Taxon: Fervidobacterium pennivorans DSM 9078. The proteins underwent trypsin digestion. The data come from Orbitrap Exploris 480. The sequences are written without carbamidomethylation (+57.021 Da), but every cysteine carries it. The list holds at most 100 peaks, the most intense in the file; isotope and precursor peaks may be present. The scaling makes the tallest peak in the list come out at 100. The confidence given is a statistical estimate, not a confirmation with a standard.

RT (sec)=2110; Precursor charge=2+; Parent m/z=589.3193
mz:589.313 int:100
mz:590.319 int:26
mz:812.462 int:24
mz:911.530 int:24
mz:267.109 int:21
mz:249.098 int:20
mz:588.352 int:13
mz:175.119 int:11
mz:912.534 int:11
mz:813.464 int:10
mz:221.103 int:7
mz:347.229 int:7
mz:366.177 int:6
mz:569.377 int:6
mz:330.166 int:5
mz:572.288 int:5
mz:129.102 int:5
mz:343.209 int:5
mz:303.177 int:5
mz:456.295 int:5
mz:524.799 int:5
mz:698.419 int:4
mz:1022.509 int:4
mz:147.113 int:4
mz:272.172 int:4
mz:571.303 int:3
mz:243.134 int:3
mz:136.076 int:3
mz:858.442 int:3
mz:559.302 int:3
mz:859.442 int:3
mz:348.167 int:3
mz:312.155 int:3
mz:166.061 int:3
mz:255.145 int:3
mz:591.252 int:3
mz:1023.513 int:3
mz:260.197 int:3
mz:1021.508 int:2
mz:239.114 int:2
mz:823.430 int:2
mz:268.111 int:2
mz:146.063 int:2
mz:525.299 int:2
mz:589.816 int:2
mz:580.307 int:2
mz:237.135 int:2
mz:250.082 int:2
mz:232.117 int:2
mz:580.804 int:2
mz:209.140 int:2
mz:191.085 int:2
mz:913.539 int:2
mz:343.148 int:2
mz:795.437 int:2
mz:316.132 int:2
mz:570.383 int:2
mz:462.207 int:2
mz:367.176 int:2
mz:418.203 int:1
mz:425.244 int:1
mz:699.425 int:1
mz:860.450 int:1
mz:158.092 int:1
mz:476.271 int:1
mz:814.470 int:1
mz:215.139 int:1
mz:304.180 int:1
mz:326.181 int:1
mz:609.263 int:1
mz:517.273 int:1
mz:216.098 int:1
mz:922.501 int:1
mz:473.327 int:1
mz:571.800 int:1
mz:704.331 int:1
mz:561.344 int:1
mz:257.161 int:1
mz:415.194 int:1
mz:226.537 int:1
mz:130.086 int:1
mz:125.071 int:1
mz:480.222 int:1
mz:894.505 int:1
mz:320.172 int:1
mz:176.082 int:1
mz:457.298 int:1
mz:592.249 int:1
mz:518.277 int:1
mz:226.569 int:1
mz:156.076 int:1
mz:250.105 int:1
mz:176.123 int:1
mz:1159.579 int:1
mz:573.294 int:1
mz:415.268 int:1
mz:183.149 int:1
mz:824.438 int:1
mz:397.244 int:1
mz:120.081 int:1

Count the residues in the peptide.
It contains 10 residues.

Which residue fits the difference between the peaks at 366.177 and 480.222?
The peaks are 114.045 apart, matching asparagine (N) with residue mass 114.043.

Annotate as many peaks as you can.
y1 +R (175.119); y2 +P (272.172); y3 +A (343.209); y4 +I (456.295); y5 +I (569.377); y6 +E (698.419); y7 +N (812.462); y8 +V (911.530); y9^2+ +H (524.799); b2 +EH (267.109); b3 +V (366.177); b4 +N (480.222); b5 +E (609.263); y1-NH3 (158.092); y2-NH3 (255.145); y3-NH3 (326.181); y7-NH3 (795.437); y8-NH3 (894.505); b2-H2O (249.098); b3-H2O (348.167); b4-H2O (462.207); b5-H2O (591.252); b6-H2O (704.331); a2 (239.114); int. HV-CO (209.140); int. EI-CO (215.139); int. HV (237.135); int. EI (243.134); y1 iso1 (176.123); b2 iso1 (268.111); y4 iso1 (457.298); y9^2+ iso1 (525.299); y5 iso1 (570.383); y6 iso1 (699.425); y7 iso1 (813.464); y7 iso2 (814.470); y8 iso1 (912.534); y8 iso2 (913.539)

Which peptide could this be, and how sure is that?
EHVNEIIAPR
ID confidence: high

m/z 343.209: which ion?
m/z 343.209 is y3: the last 3 residues (APR), charge 1+.

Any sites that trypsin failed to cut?
None.

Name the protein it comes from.
Enolase (eno, H9UEN1), residues 70 to 79.